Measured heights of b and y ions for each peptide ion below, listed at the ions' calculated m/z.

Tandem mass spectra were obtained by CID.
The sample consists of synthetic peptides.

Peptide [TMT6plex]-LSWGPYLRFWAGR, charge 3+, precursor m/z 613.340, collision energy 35
{175.119, 3} y1
{232.140, 3} y2
{303.178, 8} y3
{318.666, 2} y5++
{343.254, 17} b1
{396.717, 4} y6++
{430.286, 15} b2
{453.259, 10} y7++
{489.257, 33} y4
{534.791, 4} y8++
{583.317, 11} y9++
{601.848, 52} b8++
{616.366, 3} b3
{636.325, 52} y5
{673.387, 65} b4
{675.382, 20} b9++
{704.867, 15} y11++
{748.383, 47} y12++
{768.422, 22} b10++
{770.440, 3} b5
{792.426, 4} y6
{803.940, 49} b11++
{832.451, 100} b12++
{905.510, 5} y7
{933.503, 25} b6
{1046.587, 6} b7
{1068.574, 2} y8

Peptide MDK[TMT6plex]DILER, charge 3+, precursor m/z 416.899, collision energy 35
{175.119, 82} y1
{247.075, 24} b2
{265.668, 12} y4++
{302.670, 35} b3++
{304.162, 18} y2
{323.182, 6} y5++
{360.183, 53} b4++
{473.267, 82} b6++
{501.811, 100} y6++
{530.330, 65} y4
{537.789, 24} b7++
{559.324, 65} y7++
{604.333, 29} b3
{645.357, 18} y5
{719.360, 18} b4

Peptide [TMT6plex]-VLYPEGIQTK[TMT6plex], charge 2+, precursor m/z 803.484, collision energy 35
{329.239, 21} b1
{376.276, 6} y1
{442.323, 39} b2
{477.323, 8} y2
{501.295, 4} y7++
{582.827, 2} y8++
{605.382, 76} y3
{702.439, 1} b4
{718.466, 2} y4
{775.488, 19} y5
{831.481, 10} b5
{888.503, 4} b6
{904.530, 4} y6
{1001.583, 100} y7
{1129.646, 4} b8
{1164.646, 25} y8
{1230.693, 3} b9
{1277.730, 20} y9

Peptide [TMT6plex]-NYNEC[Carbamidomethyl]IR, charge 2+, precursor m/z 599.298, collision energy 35
{175.119, 11} y1
{288.203, 8} y2
{344.213, 33} b1
{448.234, 69} y3
{507.276, 28} b2
{577.276, 23} y4
{621.319, 33} b3
{691.319, 23} y5
{750.362, 100} b4
{854.383, 42} y6
{910.393, 79} b5
{1023.477, 47} b6

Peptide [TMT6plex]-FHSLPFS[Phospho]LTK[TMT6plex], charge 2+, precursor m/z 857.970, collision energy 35
{376.276, 43} y1
{377.239, 27} b1
{477.323, 11} y2
{514.298, 18} b2
{557.809, 3} y7++
{563.270, 3} b7++
{590.407, 28} y3
{601.330, 32} b3
{669.855, 75} y9++
{670.336, 38} b9++
{714.414, 100} b4
{757.406, 14} y4
{811.466, 27} b5
{904.474, 32} y5
{958.535, 12} b6
{1001.527, 53} y6
{1114.611, 6} y7
{1201.643, 8} y8
{1238.617, 3} b8
{1338.702, 23} y9
{1339.665, 14} b9

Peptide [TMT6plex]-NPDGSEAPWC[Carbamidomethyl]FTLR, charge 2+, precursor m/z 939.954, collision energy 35
{344.213, 34} b1
{389.251, 1} y3
{441.266, 5} b2
{536.319, 3} y4
{556.293, 68} b3
{613.314, 4} b4
{696.350, 6} y5
{700.346, 8} b5
{768.351, 3} y13++
{829.389, 37} b6
{882.429, 5} y6
{900.426, 43} b7
{979.482, 38} y7
{997.479, 2} b8
{1050.519, 44} y8
{1179.562, 8} y9
{1183.558, 7} b9
{1266.594, 4} y10
{1323.615, 100} y11
{1343.589, 3} b10
{1438.642, 4} y12
{1490.657, 2} b11
{1535.695, 57} y13
{1591.705, 2} b12
{1704.789, 6} b13

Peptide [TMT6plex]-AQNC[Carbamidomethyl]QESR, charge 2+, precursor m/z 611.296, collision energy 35
{175.119, 4} y1
{262.151, 71} y2
{301.207, 16} b1
{391.194, 7} y3
{429.266, 18} b2
{543.309, 9} b3
{679.283, 2} y5
{703.339, 22} b4
{793.326, 16} y6
{831.398, 20} b5
{921.384, 22} y7
{960.441, 100} b6
{1047.473, 42} b7

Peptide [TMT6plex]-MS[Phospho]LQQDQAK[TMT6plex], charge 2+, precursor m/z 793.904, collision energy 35
{361.211, 11} b1
{376.276, 27} y1
{447.313, 12} y2
{528.209, 8} b2
{575.371, 100} y3
{641.293, 6} b3
{690.398, 17} y4
{769.352, 16} b4
{818.457, 29} y5
{897.410, 15} b5
{946.516, 34} y6
{1012.437, 65} b6
{1059.600, 48} y7
{1140.496, 9} b7
{1211.533, 16} b8
{1226.598, 9} y8

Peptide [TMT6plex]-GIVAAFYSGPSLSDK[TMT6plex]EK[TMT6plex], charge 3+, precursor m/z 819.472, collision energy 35
{287.192, 11} b1
{376.276, 22} y1
{400.276, 25} b2
{431.792, 100} y3++
{489.305, 5} y4++
{499.344, 32} b3
{505.318, 9} y2
{532.821, 8} y5++
{570.381, 32} b4
{589.363, 8} y6++
{632.879, 5} y7++
{641.418, 41} b5
{681.406, 27} y8++
{709.916, 42} y9++
{753.432, 44} y10++
{788.487, 45} b6
{834.964, 11} y11++
{862.576, 19} y3
{908.498, 38} y12++
{944.017, 42} y13++
{951.550, 27} b7
{976.548, 12} b15++
{977.603, 16} y4
{979.535, 53} y14++
{1029.070, 22} y15++
{1038.582, 21} b8
{1041.070, 22} b16++
{1064.635, 28} y5
{1085.612, 7} y16++
{1095.604, 21} b9
{1177.719, 5} y6
{1264.751, 6} y7
{1279.688, 2} b11
{1361.804, 9} y8
{1392.772, 2} b12
{1418.826, 11} y9
{1479.804, 1} b13
{1505.858, 8} y10
{1594.831, 28} b14
{1668.921, 2} y11
{1815.989, 1} y12

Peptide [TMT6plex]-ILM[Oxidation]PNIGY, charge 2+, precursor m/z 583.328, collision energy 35
{182.081, 9} y1
{239.103, 36} y2
{343.254, 9} b1
{352.187, 14} y3
{456.338, 18} b2
{563.282, 73} y5
{603.374, 100} b3
{710.318, 14} y6
{814.469, 36} b5
{823.402, 9} y7
{927.553, 82} b6
{984.575, 27} b7

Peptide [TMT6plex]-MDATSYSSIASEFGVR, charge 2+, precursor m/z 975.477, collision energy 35
{331.209, 2} y3
{361.211, 12} b1
{476.238, 100} b2
{478.277, 28} y4
{547.275, 20} b3
{607.320, 5} y5
{608.304, 1} y11++
{648.322, 21} b4
{694.352, 14} y6
{735.354, 22} b5
{765.389, 24} y7
{878.473, 11} y8
{898.418, 19} b6
{965.505, 12} y9
{985.450, 11} b7
{1052.537, 35} y10
{1072.482, 15} b8
{1185.566, 11} b9
{1215.600, 29} y11
{1256.603, 19} b10
{1302.632, 31} y12
{1343.635, 11} b11
{1403.680, 29} y13
{1472.678, 18} b12
{1474.717, 80} y14
{1589.744, 21} y15
{1619.746, 5} b13
{1676.768, 4} b14
{1775.836, 9} b15

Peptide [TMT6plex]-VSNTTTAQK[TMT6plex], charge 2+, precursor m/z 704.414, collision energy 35
{329.239, 37} b1
{338.713, 4} y4++
{376.276, 98} y1
{416.271, 16} b2
{504.334, 42} y2
{530.314, 32} b3
{540.298, 2} y8++
{575.371, 39} y3
{631.361, 30} b4
{676.419, 63} y4
{732.409, 18} b5
{777.467, 28} y5
{833.457, 32} b6
{878.514, 32} y6
{904.494, 19} b7
{992.557, 25} y7
{1032.552, 42} b8
{1079.589, 100} y8

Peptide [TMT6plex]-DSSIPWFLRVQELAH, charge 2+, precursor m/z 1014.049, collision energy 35
{340.198, 3} y3
{345.197, 15} b1
{519.261, 15} b3
{632.345, 24} b4
{666.369, 3} b9++
{698.380, 6} y11++
{715.903, 3} b10++
{754.922, 6} y12++
{779.933, 9} b11++
{798.438, 6} y13++
{841.954, 9} y14++
{844.454, 38} b12++
{852.469, 9} y7
{900.996, 38} b13++
{915.477, 9} b6
{936.514, 100} b14++
{965.553, 15} y8
{1062.546, 12} b7
{1112.621, 6} y9
{1175.630, 3} b8
{1298.700, 6} y10
{1395.753, 56} y11
{1595.869, 3} y13
{1682.901, 12} y14
{1872.022, 12} b14